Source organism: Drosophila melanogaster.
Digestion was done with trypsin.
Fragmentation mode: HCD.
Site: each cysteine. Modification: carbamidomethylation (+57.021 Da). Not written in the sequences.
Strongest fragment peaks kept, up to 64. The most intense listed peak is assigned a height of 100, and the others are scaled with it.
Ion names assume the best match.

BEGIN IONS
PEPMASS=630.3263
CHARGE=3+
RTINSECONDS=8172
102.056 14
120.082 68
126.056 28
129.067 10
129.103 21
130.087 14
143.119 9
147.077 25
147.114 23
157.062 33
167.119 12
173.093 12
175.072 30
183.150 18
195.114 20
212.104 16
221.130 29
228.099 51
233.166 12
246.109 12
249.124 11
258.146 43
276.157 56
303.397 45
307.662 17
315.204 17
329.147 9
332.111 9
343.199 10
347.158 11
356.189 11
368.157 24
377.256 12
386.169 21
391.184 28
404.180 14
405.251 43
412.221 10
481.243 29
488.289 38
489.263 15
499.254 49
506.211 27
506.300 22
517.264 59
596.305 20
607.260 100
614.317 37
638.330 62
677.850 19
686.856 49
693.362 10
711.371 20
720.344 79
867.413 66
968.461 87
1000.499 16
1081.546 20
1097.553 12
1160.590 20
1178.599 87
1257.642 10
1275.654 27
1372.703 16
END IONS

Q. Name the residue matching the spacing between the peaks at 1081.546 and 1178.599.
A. The interval measures 97.053 and matches proline (P), residue mass 97.053.

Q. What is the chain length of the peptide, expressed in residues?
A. 18 residues in total.

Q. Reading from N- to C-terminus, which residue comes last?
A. That is lysine (K).

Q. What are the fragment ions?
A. y1 +K 147.11 | y2 +E 276.16 | y3 +D 391.18 | y4 +D 506.21 | y5 +T 607.26 | y6 +L 720.34 | y7 +F 867.41 | y8 +T 968.46 | y9 +L 1081.55 | y10 +P 1178.60 | y11 +P 1275.65 | y11²⁺ 638.33 | y12 +P 1372.70 | y12²⁺ 686.86 | b2 +SS 175.07 | b3 +A 246.11 | b4 +T 347.16 | b5 +G 404.18 | b6 +L 517.26 | b7 +P 614.32 | b8 +P 711.37 | y1-H2O 129.10 | y1-NH3 130.09 | y2-H2O 258.15 | y10-H2O 1160.59 | y11-H2O 1257.64 | y12-H2O²⁺ 677.85 | b2-H2O 157.06 | b3-H2O 228.10 | b4-H2O 329.15 | b5-H2O 386.17 | b6-H2O 499.25 | b7-H2O 596.31 | b8-H2O 693.36 | a2 147.08 | int. PP-CO 167.12 | int. AT 173.09 | int. PP 195.11 | int. TF-CO 221.13 | int. TF 249.12 | int. TDD 332.11 | int. ATGL 343.20 | int. LPPP 405.25 | int. PPPLT 506.30 | E immonium 102.06 | F immonium 120.08

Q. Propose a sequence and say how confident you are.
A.
- SSATGLPPPLTFLTDDEK, 99%

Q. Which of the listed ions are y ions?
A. y1, y2, y3, y4, y5, y6, y7, y8, y9, y10, y11 and y12.